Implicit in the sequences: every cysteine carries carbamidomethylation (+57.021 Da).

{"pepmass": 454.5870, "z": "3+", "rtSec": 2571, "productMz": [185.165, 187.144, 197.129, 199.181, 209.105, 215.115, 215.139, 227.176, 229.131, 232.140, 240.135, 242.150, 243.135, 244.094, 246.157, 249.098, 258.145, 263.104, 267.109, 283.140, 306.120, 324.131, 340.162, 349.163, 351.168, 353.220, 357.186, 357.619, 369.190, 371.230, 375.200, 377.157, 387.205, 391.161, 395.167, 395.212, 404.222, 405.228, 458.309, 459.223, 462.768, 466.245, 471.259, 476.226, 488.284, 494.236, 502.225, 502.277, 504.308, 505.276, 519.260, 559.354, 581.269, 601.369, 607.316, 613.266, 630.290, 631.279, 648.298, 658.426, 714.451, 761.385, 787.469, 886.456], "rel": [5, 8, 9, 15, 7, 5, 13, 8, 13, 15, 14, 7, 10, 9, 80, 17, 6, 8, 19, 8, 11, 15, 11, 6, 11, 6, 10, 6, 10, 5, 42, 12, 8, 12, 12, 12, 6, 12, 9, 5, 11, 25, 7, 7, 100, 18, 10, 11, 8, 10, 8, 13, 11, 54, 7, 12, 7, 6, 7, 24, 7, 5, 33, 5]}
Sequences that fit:
* EKFDQLLLEAR [80%]
* EKFDQLLIEAR [20%]
Measured neutral mass: 1360.739 Da
Assigned peaks, taking the likeliest candidate:
LL-CO internal: 199.181
LE-CO internal: 215.139
LL internal: 227.176
y2-NH3+: 229.131
b2-H2O+: 240.135
QL internal: 242.150
LE internal: 243.135
DQ internal: 244.094
y2+: 246.157
b2+: 258.145
FD internal: 263.104
y3-H2O+: 357.186
y3+: 375.200
b3-H2O+: 387.205
FDQ internal: 391.161
y4-NH3+: 471.259
y4+: 488.284
KFDQ internal: 519.260
y5+: 601.369
b5-H2O+: 630.290
b5-NH3+: 631.279
b5+: 648.298
y6+: 714.451
b6+: 761.385

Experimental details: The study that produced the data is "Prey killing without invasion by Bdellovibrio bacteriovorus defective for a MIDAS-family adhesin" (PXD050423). Sample details: organism: Escherichia coli prey with Bdellovibrio bacteriovorus predator; strain: B. bacteriovorus HD100 Δbd0875 on E. coli S17-1; material: empty bdelloplasts enriched by Percoll gradient; genotype: predator deletion of bd0875 (MIDAS adhesin). The digest was prepared with trypsin. Fragmentation by HCD; spectra measured on Q Exactive.